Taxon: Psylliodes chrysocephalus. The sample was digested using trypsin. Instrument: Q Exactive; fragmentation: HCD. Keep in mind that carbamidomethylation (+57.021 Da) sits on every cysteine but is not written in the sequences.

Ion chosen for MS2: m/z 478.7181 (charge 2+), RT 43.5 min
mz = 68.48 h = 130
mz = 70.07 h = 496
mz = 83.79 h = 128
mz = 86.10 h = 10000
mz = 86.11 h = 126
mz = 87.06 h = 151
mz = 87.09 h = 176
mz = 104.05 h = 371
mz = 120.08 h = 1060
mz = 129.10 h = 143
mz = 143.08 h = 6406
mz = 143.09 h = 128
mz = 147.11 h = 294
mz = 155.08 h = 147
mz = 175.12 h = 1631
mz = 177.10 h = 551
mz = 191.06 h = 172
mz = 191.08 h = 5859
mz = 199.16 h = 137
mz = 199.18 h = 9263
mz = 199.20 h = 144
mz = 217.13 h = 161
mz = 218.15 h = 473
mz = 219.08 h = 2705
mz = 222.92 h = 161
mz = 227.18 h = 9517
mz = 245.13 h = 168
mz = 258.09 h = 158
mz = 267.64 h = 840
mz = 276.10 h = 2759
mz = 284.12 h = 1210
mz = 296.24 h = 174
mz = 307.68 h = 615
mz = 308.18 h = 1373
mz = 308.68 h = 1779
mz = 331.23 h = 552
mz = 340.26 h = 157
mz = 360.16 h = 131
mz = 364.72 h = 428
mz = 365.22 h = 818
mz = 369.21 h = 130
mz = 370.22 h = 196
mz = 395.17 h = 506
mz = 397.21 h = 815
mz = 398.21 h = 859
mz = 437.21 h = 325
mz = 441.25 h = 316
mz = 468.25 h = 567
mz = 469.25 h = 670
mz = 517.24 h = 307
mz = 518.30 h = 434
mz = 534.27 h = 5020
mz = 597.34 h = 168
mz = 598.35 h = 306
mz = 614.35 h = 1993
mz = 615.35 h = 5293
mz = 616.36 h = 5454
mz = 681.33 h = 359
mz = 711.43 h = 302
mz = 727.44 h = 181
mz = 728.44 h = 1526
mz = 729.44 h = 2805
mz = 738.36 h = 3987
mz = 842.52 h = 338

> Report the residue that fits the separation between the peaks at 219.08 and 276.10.
That is a gap of 57.02, so it matches glycine (G) (residue mass 57.02).

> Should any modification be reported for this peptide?
None to report.

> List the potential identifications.
#1 SMGFPFDR 99%

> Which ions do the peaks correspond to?
m/z 70.07: P immonium
m/z 104.05: M immonium
m/z 120.08: F immonium
m/z 175.12: y1
m/z 191.08: a2
m/z 219.08: b2
m/z 258.09: b3-H2O
m/z 267.64: y4^2
m/z 276.10: b3
m/z 360.16: internal-PFD
m/z 437.21: y3
m/z 517.24: y4-NH3
m/z 534.27: y4
m/z 681.33: y5
m/z 738.36: y6